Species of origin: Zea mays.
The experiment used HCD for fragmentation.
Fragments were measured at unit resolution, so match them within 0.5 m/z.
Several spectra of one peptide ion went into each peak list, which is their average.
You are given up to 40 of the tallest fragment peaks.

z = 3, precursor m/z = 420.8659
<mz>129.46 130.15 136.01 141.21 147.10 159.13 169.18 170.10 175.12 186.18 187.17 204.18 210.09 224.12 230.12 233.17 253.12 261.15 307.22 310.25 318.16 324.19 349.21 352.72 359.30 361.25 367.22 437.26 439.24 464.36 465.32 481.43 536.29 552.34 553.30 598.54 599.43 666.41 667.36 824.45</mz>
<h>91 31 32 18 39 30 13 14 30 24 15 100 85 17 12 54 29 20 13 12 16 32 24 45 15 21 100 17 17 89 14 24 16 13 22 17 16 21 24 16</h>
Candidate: IWHDNMPYGK [99%]
Chemical formula: C58H81N15O15S; Explained intensity: 46%
Assignments: 130.15 is y1-17 | 136.01 is imm. Y | 147.10 is y1 | 159.13 is imm. W | 186.18 is y2-18 | 204.18 is y2 | 349.21 is y3-18 | 367.22 is y3 | 437.26 is b3 | 464.36 is y4 | 465.32 is y4 13C | 481.43 is y8^2+ | 552.34 is b4 | 666.41 is b5 | 824.45 is y7